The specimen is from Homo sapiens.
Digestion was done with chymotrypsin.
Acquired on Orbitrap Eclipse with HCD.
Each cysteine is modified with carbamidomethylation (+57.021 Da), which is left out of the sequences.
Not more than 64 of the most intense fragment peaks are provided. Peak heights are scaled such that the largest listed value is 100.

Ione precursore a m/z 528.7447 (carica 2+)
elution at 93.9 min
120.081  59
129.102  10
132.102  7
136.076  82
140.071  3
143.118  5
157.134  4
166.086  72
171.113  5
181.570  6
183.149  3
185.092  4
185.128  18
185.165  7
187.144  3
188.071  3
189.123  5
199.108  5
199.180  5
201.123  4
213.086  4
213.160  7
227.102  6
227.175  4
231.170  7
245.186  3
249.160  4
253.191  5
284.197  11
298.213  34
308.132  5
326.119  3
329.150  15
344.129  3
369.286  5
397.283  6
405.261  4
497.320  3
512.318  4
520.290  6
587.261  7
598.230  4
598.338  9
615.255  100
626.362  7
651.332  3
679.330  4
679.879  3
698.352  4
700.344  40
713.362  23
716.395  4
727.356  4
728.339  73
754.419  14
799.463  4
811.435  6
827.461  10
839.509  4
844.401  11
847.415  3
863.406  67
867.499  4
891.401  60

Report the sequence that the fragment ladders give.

Precursor (2+) at m/z 528.7447: neutral mass 1055.475 Da.

y ions, from the C-terminus, starting at water plus a proton (19.018):
y1 166.086: +147.068 = F
y2 329.150: +163.064 = Y
y4 598.338: +269.188 = a gap that fits L/I + R (order open)
y5 713.362: +115.024 = D
y6 844.401: +131.039 = M
From the last y ion to the whole peptide (MH+): 212.08 = a gap that fits D + P (order open)

Reading the b ions from the N-terminus, with a proton (1.007) as the start:
b2 213.086: +212.079 = a gap that fits D + P (order open)
b3 344.129: +131.043 = M
b5 615.255: +271.126 = a gap that fits D + R (order open)
b6 728.339: +113.084 = L/I
b7 891.401: +163.062 = Y
Subtracting water and the last b ion from MH+: 147.07 = F

Across the two ladders, b 615.255 to the complement of y 598.338: 156.10 = R

Result: <gap 212.079>MDRLYF, incomplete where a mass is shown. L is written for L/I.

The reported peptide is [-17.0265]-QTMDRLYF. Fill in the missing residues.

212.079: [-17.0265]-QT, 212.080 by calculation
Calculated mass 1055.475 Da; observed 1055.475 Da.

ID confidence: very strong
Annotated peaks: 120.081 = imm. F | 136.076 = imm. Y | 166.086 = y1 | 185.092 = a2 | 213.086 = b2 | 308.132 = b5(2+) | 326.119 = b3-H2O | 329.150 = y2 | 344.129 = b3 | 587.261 = a5 | 598.230 = b5-NH3 | 598.338 = y4 | 615.255 = b5 | 700.344 = a6 | 713.362 = y5 | 728.339 = b6 | 844.401 = y6 | 863.406 = a7 | 891.401 = b7